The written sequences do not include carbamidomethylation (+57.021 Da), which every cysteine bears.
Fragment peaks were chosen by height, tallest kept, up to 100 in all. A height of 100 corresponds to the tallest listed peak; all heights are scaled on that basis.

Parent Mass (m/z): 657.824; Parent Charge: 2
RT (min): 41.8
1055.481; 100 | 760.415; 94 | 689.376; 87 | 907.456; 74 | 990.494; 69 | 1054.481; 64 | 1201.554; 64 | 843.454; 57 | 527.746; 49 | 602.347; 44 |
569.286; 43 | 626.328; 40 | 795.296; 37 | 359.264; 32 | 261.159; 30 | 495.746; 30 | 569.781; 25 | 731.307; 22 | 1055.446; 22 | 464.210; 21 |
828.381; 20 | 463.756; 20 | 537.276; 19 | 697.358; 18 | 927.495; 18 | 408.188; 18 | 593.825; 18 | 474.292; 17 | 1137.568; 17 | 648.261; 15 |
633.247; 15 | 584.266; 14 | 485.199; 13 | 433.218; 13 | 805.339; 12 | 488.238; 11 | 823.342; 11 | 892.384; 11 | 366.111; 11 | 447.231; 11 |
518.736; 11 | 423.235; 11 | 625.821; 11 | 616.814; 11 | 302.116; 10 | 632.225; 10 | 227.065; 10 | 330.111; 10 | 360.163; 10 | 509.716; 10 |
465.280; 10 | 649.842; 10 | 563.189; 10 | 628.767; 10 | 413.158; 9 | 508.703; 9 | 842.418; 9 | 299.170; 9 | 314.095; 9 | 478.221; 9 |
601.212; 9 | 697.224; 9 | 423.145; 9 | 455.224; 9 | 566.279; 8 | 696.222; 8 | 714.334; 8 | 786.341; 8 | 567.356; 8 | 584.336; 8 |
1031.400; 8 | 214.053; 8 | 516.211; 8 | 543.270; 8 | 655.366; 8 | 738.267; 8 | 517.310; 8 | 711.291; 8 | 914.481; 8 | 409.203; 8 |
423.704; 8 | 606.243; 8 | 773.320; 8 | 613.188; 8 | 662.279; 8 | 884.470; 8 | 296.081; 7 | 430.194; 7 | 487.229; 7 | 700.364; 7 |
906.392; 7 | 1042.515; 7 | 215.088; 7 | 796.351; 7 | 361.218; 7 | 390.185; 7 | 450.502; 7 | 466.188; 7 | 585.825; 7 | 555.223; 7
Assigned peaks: 359.264 y3 +VIK, 474.292 y4 +D, 602.347 y5 +Q, 689.376 y6 +S, 760.415 y7 +A, 907.456 y8 +M[+15.9949], 1054.481 y9 +M[+15.9949], 527.746 y9++, 1201.554 y10 +F, 261.159 b2 +LF, 408.188 b3 +M[+15.9949], 555.223 b4 +M[+15.9949], 1055.446 b9, 584.336 y5-H2O, 843.454 y8-CH4SO, 495.746 y9-CH4SO++, 518.736 y9-H2O++, 390.185 b3-H2O, 823.342 b7-H2O, 892.384 b8-CH4SO, 625.821 parent-CH4SO++, 366.111 internal M[+15.9949]M[+15.9949]A, 430.194 internal SQDV
Rank 1: LFM[+15.9949]M[+15.9949]ASQDVIK (confidence 0.99)
Modified residues: oxidation on M3 and oxidation on M4
Elemental formula: C57H95N13O18S2
Residues the ladder does not order: I10-K11

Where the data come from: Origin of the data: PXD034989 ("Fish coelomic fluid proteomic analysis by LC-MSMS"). Peptides were generated by digestion with trypsin. Instrument: timsTOF Pro.